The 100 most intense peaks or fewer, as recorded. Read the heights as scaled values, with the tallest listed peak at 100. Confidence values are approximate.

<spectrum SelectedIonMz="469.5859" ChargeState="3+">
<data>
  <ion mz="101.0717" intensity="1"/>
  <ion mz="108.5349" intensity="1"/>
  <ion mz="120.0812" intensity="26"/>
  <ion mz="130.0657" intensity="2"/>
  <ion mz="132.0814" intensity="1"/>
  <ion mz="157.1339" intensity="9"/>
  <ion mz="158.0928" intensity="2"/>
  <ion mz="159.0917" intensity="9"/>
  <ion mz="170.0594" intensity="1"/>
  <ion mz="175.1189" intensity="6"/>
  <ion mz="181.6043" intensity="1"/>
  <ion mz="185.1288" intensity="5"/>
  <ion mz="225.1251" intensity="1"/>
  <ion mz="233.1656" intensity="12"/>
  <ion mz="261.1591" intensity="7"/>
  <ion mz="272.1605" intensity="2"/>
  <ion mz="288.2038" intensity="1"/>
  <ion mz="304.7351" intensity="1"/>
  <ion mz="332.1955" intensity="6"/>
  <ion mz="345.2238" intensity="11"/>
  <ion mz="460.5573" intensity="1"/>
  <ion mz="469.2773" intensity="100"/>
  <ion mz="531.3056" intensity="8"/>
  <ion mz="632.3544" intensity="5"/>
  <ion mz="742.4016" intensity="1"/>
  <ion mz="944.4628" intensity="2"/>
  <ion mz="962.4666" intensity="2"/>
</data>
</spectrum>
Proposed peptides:
1. FLALSDQTWGLR, 0.99
Elemental formula: C65H99N17O18 | Calculated monoisotopic mass: 1405.7354 Da | Precursor mass error: +0.3 ppm | Intensity explained: 51% | Cleavages seen: 8 of 11 | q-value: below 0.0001 | Stretches of unproven order: F1-L2, S5-Q7
Fragment matches:
101.0717,Imm-Q
120.0812,Imm-F
157.1339,internal-LA-CO
158.0928,y1-NH3
159.0917,Imm-W
175.1189,y1
185.1288,internal-LA
233.1656,a2
261.1591,b2
272.1605,internal-ALS
288.2038,y2
332.1955,b3
345.2238,y3
531.3056,y4
632.3544,y5
742.4016,y6-H2O
944.4628,y8-H2O
962.4666,y8

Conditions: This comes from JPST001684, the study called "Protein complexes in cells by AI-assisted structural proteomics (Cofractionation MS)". The sample was prepared from Bacillus subtilis subsp. subtilis str. 168. Conditions of this sample: strain: 168. Proteins were cut into peptides with trypsin. Spectra from Q Exactive.